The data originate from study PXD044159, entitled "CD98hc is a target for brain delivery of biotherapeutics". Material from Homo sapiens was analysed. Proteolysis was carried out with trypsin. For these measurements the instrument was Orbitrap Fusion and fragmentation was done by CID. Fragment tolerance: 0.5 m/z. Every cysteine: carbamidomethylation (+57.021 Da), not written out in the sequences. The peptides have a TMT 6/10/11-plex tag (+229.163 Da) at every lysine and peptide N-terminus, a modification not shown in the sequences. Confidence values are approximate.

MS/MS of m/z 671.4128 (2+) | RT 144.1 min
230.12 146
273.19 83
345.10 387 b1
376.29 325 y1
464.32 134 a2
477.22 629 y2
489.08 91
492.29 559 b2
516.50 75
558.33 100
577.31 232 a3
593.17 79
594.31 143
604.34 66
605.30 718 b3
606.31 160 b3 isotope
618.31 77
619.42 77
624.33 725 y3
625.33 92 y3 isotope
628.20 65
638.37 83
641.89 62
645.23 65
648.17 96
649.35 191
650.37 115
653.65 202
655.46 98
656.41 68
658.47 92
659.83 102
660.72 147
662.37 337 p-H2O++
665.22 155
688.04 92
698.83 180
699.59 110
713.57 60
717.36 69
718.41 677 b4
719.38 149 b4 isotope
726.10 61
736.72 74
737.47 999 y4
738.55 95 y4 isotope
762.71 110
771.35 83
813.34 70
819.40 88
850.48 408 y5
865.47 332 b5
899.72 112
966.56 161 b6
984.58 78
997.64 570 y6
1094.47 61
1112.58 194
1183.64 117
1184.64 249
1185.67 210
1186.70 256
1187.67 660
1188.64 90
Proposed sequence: DFILFTK
P(correct): 99%
Modifications: only the fixed ones
Formula: C60[13C]8H106N10[15N]2O15
Calculated monoisotopic mass: 1340.8110 Da
Error: +0.1 ppm
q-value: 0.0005